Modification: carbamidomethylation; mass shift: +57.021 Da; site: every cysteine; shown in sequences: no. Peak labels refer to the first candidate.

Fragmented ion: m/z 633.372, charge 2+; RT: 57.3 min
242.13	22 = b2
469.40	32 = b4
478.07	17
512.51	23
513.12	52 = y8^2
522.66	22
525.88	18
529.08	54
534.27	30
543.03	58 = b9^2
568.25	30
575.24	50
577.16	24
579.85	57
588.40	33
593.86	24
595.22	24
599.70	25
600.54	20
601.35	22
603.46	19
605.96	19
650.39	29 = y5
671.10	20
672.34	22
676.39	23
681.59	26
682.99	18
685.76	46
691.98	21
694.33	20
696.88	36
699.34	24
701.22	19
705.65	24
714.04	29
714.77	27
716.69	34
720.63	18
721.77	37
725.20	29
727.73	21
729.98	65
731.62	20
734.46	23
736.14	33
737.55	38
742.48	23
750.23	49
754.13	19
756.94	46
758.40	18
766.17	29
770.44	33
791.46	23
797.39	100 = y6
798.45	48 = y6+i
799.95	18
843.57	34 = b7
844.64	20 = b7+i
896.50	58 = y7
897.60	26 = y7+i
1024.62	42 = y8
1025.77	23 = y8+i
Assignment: IQKVFARQIY
Confidence: 99%
Molecular formula: C60H96N16O14; Calculated mass: 1264.7292 Da; Explained intensity: 27%; Backbone bonds with an ion: 6 of 9; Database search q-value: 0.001; Organism: Schizosaccharomyces pombe

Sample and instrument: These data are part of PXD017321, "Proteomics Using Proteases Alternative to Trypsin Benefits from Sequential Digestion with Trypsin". The specimen is from Schizosaccharomyces pombe OY26. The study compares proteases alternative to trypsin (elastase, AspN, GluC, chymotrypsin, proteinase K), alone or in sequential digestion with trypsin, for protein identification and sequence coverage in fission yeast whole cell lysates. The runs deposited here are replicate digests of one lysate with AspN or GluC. Sample conditions: strain: oy26; material: whole cell lysate; extract: in-gel digest with AspN. The sample was digested using Asp-N. Setup: LTQ Orbitrap Elite, CID. Fragment masses are of low resolution, good to about 0.5 m/z.